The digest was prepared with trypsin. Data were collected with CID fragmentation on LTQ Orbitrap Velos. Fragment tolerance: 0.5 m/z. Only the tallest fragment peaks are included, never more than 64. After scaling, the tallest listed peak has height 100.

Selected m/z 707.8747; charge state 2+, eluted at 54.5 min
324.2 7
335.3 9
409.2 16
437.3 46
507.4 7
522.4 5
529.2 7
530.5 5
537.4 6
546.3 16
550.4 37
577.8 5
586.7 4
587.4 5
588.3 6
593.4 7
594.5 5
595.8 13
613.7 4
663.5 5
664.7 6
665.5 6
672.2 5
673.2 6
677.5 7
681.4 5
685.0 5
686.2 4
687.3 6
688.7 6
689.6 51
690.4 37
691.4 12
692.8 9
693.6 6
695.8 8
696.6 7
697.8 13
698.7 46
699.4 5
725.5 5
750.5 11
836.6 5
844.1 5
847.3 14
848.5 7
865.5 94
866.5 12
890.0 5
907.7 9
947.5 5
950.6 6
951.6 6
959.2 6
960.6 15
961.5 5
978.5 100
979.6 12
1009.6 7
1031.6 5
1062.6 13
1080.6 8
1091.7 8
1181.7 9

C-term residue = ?
K (lysine).

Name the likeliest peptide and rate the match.
1. [Gln->pyro-Glu]-QIVIIDDQTATSK (prob. 99%)

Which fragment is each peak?
* 324.2 = b3
* 335.3 = y3
* 437.3 = b4
* 507.4 = y5
* 522.4 = a5
* 546.3 = y10²⁺
* 550.4 = b5
* 595.8 = y11²⁺
* 665.5 = b6
* 698.7 = prec-H2O²⁺
* 750.5 = y7
* 865.5 = y8
* 866.5 = y8+i
* 960.6 = y9-H2O
* 978.5 = y9
* 979.6 = y9+i
* 1009.6 = b9
* 1062.6 = b10-H2O
* 1080.6 = b10
* 1091.7 = y10
* 1181.7 = b11

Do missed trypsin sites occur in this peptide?
The peptide contains none.

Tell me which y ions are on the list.
y3, y5, y7, y8, y9, y10 and y11.

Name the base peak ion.
Identity of m/z 978.5: y9 - the last 9 residues (IDDQTATSK), charge 1+.